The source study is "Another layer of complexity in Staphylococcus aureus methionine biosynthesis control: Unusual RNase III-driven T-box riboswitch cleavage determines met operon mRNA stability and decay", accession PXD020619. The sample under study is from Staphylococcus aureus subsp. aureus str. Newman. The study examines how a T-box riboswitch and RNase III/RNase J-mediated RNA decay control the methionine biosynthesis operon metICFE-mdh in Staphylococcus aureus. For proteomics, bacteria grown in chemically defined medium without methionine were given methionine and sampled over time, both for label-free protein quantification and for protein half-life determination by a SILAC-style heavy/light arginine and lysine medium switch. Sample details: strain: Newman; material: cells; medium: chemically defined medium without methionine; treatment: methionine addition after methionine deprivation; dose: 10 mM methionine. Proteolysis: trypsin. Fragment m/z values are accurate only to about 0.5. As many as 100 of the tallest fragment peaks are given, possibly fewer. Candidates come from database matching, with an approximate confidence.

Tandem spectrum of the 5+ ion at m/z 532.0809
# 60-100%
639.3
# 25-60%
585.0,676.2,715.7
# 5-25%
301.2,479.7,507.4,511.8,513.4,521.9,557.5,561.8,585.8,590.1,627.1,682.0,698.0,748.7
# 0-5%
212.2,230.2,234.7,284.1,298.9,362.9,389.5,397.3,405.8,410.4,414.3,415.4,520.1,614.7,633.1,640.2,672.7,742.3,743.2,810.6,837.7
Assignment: WNIVTQYGTHIDAPIHFVENK[Label:13C(6)15N(2)]R[Label:13C(6)15N(4)]
Reliability: strong
Elemental formula: C109[13C]12H180N28[15N]6O33 | Error: +0.2 ppm | Intensity explained: 61% | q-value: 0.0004 | Taxon: Staphylococcus aureus | Observed mass: 2655.368 Da | Stretches of unproven order: W1-N2, G8-I11, D12-R22
Peak annotations: 639.3 (y16+++); 715.7 (y18+++); 585.0 (y15+++); 682.0 (y17+++); 748.7 (y19+++); 513.4 (b4); 301.2 (b2); 414.3 (b3); 672.7 (y11++); 284.1 (b2-NH3); 415.4 (b3 isotope)